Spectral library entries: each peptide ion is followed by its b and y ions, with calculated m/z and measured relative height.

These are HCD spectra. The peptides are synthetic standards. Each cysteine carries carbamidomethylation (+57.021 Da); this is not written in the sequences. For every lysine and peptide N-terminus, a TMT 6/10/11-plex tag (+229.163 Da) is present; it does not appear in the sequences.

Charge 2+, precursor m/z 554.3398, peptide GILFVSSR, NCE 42
175.119:929 [y1]
262.151:150 [y2]
287.192:450 [b1]
349.183:140 [y3]
400.276:649 [b2]
448.251:120 [y4]
513.360:999 [b3]
595.320:130 [y5]
660.428:799 [b4]
708.404:140 [y6]
759.497:170 [b5]
821.488:50 [y7]
846.529:70 [b6]

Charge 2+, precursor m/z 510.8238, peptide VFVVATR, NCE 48
175.119:759 [y1]
276.167:130 [y2]
329.239:519 [b1]
347.204:80 [y3]
446.272:90 [y4]
476.307:999 [b2]
545.341:80 [y5]
575.375:749 [b3]
674.444:210 [b4]
692.409:150 [y6]
745.481:40 [b5]

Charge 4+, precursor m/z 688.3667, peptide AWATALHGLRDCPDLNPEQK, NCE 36
301.207:90 [b1]
365.718:549 [y4(2+)]
376.276:380 [y1]
422.740:30 [y5(2+)]
474.600:10 [b11(3+)]
490.779:50 [b7(2+)]
504.334:689 [y2]
519.290:50 [b8(2+)]
527.943:50 [b12(3+)]
558.324:90 [b3]
560.294:10 [b13(3+)]
575.832:20 [b9(2+)]
598.637:649 [b14(3+)]
633.377:340 [y3]
636.331:80 [b15(3+)]
636.658:70 [y14(3+)]
653.883:20 [b10(2+)]
659.371:160 [b4]
674.353:150 [y15(3+)]
711.396:140 [b11(2+)]
730.430:999 [y4]
791.411:100 [b12(2+)]
792.397:40 [b19(3+)]
839.938:10 [b13(2+)]
843.493:290 [b6]
857.443:10 [y12(2+)]
885.954:50 [y13(2+)]
897.451:939 [b14(2+)]
953.993:200 [b15(2+)]
954.483:250 [y14(2+)]
957.557:20 [y6]
980.552:60 [b7]
1011.015:509 [b16(2+)]

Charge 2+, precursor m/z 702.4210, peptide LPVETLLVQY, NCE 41
182.081:130 [y1]
310.140:40 [y2]
343.254:539 [b1]
409.208:50 [y3]
440.307:40 [b2]
522.292:40 [y4]
539.375:320 [b3]
668.418:549 [b4]
769.466:999 [b5]
882.550:549 [b6]
995.634:150 [b7]

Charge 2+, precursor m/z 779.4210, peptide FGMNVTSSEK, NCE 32
376.276:699 [y1]
377.239:549 [b1]
434.260:380 [b2]
505.318:220 [y2]
565.301:400 [b3]
592.350:390 [y3]
679.344:999 [b4]
778.412:579 [b5]
780.430:889 [y5]
879.460:579 [b6]
966.492:200 [b7]
993.541:400 [y7]
1053.524:140 [b8]
1124.582:140 [y8]
1181.603:609 [y9]
1182.566:460 [b9]

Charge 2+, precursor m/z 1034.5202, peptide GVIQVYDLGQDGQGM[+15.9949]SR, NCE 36
175.119:169 [y1]
262.151:143 [y2]
287.192:324 [b1]
386.260:830 [b2]
499.344:661 [b3]
627.403:960 [b4]
651.288:337 [y6]
726.471:623 [b5]
889.534:221 [b6]
951.395:26 [y9]
1004.561:999 [b7]
1064.479:208 [y10]
1117.646:260 [b8]
1174.667:104 [b9]
1302.725:52 [b10]
1342.569:52 [y12]
1417.752:324 [b11]
1474.774:26 [b12]